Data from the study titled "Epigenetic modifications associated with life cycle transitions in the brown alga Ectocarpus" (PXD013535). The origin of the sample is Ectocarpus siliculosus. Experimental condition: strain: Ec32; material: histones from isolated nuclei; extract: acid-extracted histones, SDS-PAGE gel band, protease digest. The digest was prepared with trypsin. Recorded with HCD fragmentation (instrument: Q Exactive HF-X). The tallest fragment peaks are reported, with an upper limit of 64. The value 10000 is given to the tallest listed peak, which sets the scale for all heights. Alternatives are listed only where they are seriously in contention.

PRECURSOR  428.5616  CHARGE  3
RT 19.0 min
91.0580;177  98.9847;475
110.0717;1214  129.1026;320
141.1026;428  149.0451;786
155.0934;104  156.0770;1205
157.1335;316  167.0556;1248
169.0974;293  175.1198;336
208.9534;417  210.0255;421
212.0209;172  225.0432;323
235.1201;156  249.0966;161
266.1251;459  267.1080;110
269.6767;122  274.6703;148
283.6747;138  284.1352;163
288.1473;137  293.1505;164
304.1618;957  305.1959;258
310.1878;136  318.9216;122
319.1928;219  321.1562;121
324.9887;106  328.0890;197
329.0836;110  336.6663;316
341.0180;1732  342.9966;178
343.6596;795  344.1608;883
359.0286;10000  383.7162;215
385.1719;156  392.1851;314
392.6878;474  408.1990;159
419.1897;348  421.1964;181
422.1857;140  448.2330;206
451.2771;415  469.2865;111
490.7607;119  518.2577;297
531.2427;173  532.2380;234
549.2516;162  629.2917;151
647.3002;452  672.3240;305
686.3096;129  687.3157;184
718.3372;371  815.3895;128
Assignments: 175.1198 y1 | 304.1618 y2 | 419.1897 y3 | 518.2577 y4 | 647.3002 y5 | 718.3372 y6 | 815.3895 y7 | 408.1990 y7^2 | 469.2865 b4 | 283.6747 b5^2 | 319.1928 b6^2 | 383.7162 b7^2 | 490.7607 b9^2 | 629.2917 y5-H2O | 451.2771 b4-H2O | 274.6703 b5-H2O^2 | 310.1878 b6-H2O^2
First choice: RKPSPAEVDER
Estimated confidence: 0.90
Modified residues: none
Chemical formula: C53H90N18O19
Calculated monoisotopic mass: 1282.6630 Da
Error: +0.0 ppm
Explained intensity: 15%
Cleavages seen: 7 of 10
Organism: Ectocarpus siliculosus
Order taken from the database: R1-S4